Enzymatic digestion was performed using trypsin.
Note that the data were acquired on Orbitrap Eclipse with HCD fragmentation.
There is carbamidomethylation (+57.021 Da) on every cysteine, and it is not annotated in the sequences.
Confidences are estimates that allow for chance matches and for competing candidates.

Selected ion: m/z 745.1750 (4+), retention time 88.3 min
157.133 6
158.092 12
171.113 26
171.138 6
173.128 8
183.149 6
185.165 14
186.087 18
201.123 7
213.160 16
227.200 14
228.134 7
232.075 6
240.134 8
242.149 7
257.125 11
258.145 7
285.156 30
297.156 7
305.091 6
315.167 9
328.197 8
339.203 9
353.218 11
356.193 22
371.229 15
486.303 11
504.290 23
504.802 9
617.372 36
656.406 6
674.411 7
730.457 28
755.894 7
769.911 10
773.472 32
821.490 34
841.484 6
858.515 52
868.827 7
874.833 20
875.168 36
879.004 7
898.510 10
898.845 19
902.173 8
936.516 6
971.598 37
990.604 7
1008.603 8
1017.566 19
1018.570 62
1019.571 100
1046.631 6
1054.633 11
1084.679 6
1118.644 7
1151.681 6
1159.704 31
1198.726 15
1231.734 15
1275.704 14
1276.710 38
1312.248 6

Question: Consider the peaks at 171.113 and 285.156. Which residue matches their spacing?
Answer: The spacing comes out at 114.043. That corresponds to asparagine (N), residue mass 114.043.

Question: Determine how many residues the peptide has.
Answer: 27 residues long.

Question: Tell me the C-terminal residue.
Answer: Lysine (K)

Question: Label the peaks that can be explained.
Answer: 504.290 [y4], 617.372 [y5], 730.457 [y6], 858.515 [y7], 971.598 [y8], 486.303 [y8^2], 1084.679 [y9], 1198.726 [y10], 656.406 [y11^2], 990.604 [y17^2], 1054.633 [y18^2], 1159.704 [y20^2], 773.472 [y20^3], 1231.734 [y22^2], 821.490 [y22^3], 874.833 [y23^3], 898.510 [y24^3], 171.113 [b2], 285.156 [b3], 356.193 [b4], 841.484 [y7-NH3], 328.197 [a4], 158.092 [internal-AN-CO], 173.128 [internal-IS-CO], 186.087 [internal-AN], 201.123 [internal-IS], 228.134 [internal-VQ], 232.075 [internal-AC], 242.149 [internal-LQ], 257.125 [internal-ANA], 297.156 [internal-ISN-H2O], 305.091 [internal-CGS], 315.167 [internal-ISN], 339.203 [internal-PLQ], 875.168 [y23^3 iso1], 898.845 [y24^3 iso1]

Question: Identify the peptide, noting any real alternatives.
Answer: VANACGSPLQTLRVQAINILQLISNRK, probability 99%